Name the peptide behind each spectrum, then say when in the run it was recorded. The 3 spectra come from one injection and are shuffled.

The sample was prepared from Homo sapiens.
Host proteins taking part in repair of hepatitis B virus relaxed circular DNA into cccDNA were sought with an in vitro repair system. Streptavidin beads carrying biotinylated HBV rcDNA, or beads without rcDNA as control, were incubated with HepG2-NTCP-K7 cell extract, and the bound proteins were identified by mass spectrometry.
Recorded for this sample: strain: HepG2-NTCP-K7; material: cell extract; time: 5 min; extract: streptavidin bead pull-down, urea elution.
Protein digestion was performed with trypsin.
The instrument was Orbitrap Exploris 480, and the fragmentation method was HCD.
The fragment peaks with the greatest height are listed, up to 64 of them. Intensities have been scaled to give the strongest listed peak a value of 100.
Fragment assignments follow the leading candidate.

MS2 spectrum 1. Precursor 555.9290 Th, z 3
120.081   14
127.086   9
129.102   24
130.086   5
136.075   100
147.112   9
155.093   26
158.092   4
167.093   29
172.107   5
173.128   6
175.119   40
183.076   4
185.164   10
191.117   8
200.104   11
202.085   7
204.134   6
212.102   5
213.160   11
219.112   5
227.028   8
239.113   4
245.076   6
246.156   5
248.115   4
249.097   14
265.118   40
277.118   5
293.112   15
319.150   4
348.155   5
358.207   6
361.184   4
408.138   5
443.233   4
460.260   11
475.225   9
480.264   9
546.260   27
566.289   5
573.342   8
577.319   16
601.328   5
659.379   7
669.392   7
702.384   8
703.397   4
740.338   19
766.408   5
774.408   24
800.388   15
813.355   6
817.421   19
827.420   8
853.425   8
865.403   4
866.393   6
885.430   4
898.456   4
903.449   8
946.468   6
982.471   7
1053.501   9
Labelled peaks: 175.119 (y1+), 361.184 (y3+), 475.225 (y4+), 546.260 (y5+), 740.338 (y6+), 853.425 (y7+), 982.471 (y8+), 1053.501 (y9+), 813.355 (b7+), 158.092 (y1-NH3+), 265.118 (y5-NH3++), 248.115 (b2-H2O+), 249.097 (b2-NH3+), 319.150 (b3-H2O+), 348.155 (internal AFE), 120.081 (imm F)
Candidates:
  HQAFEAELH[+57.0215]ANADR [good, 90%]
Elution time: 19.8 minutes

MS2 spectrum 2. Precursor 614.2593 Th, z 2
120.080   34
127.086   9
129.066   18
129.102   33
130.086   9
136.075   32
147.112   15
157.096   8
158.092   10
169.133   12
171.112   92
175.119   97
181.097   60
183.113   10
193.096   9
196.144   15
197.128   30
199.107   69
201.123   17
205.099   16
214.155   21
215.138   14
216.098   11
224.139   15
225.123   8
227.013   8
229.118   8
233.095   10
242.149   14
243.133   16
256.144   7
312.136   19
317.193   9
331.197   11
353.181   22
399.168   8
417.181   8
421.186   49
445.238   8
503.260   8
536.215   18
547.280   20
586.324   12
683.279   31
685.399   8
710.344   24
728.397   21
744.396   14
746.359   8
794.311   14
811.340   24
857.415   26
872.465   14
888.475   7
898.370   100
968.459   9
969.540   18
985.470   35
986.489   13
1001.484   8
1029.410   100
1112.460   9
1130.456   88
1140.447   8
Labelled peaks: 175.119 (y1+), 421.186 (y3+), 536.215 (y4+), 683.279 (y5+), 811.340 (y6+), 898.370 (y7+), 1029.410 (y8+), 1130.456 (y9+), 199.107 (b2+), 417.181 (b4+), 158.092 (y1-NH3+), 794.311 (y6-NH3+), 181.097 (b2-H2O+), 312.136 (b3-H2O+), 399.168 (b4-H2O+), 171.112 (a2+), 205.099 (internal TM-CO), 216.098 (internal SQ), 233.095 (internal TM), 120.080 (imm F)
Candidates:
  PTMSQFDMDR [firm, 99%]
Elution time: 37.2 minutes

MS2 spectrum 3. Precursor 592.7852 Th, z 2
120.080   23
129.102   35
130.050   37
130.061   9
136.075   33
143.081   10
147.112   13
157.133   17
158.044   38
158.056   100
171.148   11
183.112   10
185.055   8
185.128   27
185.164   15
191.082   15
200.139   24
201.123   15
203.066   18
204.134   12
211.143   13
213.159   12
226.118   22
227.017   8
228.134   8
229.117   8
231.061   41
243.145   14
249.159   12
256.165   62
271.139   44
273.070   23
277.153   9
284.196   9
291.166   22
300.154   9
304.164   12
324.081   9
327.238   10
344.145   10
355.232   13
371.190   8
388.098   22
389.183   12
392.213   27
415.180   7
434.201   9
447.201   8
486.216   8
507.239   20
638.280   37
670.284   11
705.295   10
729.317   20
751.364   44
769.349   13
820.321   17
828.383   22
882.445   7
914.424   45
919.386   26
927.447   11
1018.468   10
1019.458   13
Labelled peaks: 147.112 (y1+), 204.134 (y2+), 291.166 (y3+), 392.213 (y4+), 507.239 (y5+), 638.280 (y6+), 751.364 (y7+), 914.424 (y8+), 158.056 (b1+), 271.139 (b2+), 434.201 (b3+), 129.102 (y1-H2O+), 130.061 (a1+), 243.145 (a2+), 136.075 (imm Y)
Candidates:
  [+43.0058]-NIYLMDTSGK [good, 90%]
Elution time: 55.9 minutes